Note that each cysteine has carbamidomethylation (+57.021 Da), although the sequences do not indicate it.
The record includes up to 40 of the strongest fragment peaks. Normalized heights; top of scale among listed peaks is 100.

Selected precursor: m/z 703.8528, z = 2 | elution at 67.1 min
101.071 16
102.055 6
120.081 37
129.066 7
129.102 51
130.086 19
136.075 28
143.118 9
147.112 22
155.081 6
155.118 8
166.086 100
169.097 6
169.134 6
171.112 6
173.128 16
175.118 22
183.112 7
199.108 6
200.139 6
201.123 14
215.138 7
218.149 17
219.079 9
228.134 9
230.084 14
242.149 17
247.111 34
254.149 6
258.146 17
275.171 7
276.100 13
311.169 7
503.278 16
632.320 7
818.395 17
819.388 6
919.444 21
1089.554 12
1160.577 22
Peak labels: 102.06 (imm(E)), 129.10 (y1-H2O), 130.09 (y1-NH3), 147.11 (y1), 183.11 (b2-CH4SO), 200.14 (y2-H2O), 201.12 (y2-NH3), 218.15 (y2), 242.15 (int. AGL), 247.11 (b2), 254.15 (b3-CH4SO), 276.10 (int. M(+15.99)AG), 311.17 (b4-CH4SO), 503.28 (y5), 632.32 (y6), 818.40 (y7), 919.44 (y8), 1089.55 (y10), 1160.58 (y11)
Call: VM(+15.99)AGLTWEGLDAK
Estimated confidence: 0.99
PTMs: oxidation on M2
Molecular formula: C62H99N15O20S
Calculated monoisotopic mass: 1405.6912 Da
Precursor mass error: -0.1 ppm
Backbone bonds with an ion: 8 of 12
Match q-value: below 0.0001
Neutral mass: 1405.691 Da
Order taken from the database: V1-M2, G4-L5, G9-D11

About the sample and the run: This sample is of Phaeocystis antarctica origin. The study examines how the Antarctic haptophyte Phaeocystis antarctica responds to a matrix of iron and vitamin B12 conditions, testing whether it requires B12. Cultures were analysed by label-free shotgun proteomics with proteogenomics, which detected a B12-independent methionine synthase fusion protein (MetE-fusion). Proteolysis: trypsin. Spectra from Q Exactive.